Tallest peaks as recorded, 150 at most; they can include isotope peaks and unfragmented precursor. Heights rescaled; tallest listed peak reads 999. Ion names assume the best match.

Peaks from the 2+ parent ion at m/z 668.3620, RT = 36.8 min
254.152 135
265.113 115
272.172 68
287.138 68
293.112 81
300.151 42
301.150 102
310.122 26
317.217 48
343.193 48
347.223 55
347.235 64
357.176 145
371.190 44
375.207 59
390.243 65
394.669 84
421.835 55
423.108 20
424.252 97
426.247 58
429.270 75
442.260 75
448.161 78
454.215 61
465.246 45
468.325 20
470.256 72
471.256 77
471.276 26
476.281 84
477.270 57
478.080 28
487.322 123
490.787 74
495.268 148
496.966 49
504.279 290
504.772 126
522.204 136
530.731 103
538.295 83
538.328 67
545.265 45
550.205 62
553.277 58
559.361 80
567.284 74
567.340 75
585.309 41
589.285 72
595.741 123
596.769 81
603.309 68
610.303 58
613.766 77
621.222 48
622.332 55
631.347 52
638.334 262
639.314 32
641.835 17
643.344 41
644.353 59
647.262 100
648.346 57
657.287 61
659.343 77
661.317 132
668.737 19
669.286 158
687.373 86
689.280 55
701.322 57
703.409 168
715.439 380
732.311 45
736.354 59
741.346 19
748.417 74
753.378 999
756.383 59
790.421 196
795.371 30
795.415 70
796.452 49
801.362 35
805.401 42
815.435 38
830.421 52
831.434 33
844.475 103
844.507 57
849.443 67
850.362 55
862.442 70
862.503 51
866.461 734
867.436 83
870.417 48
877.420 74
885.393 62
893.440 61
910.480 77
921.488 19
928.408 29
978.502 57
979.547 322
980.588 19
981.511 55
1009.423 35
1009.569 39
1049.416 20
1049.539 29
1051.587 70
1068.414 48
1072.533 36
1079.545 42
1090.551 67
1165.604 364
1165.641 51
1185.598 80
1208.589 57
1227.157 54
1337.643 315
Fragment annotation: 347.22 y3 +TVK, 753.38 y6 +NYE, 866.46 y7 +L, 979.55 y8 +L, 1165.60 y10 +DA, 357.18 b4, 470.26 b5 +L, 1090.55 b10, 736.35 y6-NH3, 849.44 y7-NH3, 1072.53 b10-H2O, 659.34 precursor-H2O(2+), 504.28 LLNY internal
Best match: AVDALLNYETVK (firm)
Chemical formula: C60H98N14O20
Precursor mass error: +0.9 ppm
Backbone bonds with an ion: 6 of 11
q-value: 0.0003
Protein match: Fe-S cluster assembly ABC-type transport system, permease and ATPase components (CCNA_01374, A0A0H3C7S0)
Residues: 260-271
Measured neutral mass: 1334.709 Da
Order taken from the database: A1-V2, D3-A4, N7-E9, V11-K12

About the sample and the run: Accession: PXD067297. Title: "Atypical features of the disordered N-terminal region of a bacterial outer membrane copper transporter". The sample was prepared from Caulobacter vibrioides NA1000. Sample details: strain: NA1000; medium: PYE. Peptides were generated by digestion with trypsin. What were the spectra measured on? timsTOF Pro.